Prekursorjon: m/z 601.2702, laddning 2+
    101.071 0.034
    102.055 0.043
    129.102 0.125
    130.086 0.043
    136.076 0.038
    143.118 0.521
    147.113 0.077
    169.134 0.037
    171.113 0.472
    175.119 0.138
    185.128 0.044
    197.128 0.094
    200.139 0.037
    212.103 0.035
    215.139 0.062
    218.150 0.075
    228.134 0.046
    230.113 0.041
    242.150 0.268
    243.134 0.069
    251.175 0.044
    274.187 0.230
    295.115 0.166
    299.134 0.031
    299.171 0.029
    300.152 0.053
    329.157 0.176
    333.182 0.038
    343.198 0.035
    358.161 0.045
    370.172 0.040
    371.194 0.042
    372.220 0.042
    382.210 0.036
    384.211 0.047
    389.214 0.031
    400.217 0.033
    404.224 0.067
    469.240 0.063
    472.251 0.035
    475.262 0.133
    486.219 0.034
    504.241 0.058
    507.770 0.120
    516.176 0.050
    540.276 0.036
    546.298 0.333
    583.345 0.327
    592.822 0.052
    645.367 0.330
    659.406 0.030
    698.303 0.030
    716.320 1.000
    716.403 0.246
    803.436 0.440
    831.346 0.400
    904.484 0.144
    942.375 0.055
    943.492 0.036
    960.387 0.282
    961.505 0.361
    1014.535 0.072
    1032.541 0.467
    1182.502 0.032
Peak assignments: 175.119: y1; 274.187: y2; 389.214: y3; 504.241: y4; 716.320: y6; 831.346: y7; 960.387: y8; 242.150: b3; 371.194: b4; 486.219: b5; 698.303: b7; 942.375: y8-H2O; 101.071: a2; 343.198: a4; 358.161: internal LED; 102.055: Imm-E
Proposed peptide: AGLEDPDDDVR
ID confidence: 99%
Mods: none
Molecular formula: C48H76N14O22
Precursor mass error: -0.0 ppm
Bonds covered: 7 of 10

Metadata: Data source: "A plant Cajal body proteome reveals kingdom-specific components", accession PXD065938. Source organism: Nicotiana benthamiana. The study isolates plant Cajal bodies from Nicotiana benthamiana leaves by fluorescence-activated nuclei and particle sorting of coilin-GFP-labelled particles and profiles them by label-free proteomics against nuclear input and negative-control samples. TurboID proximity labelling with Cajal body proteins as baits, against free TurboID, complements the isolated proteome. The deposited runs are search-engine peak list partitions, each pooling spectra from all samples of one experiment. Recorded for this sample: material: leaf nuclear fractions and isolated Cajal bodies; extract: fluorescence-activated sorted nuclei and particles, crosslink reversed; method: label-free, Orbitrap Exploris 480, top20 HCD; pooled peak list. Enzyme used for proteolysis: trypsin. Processing: isotope clusters collapsed and converted to charge 1; other peaks left as measured.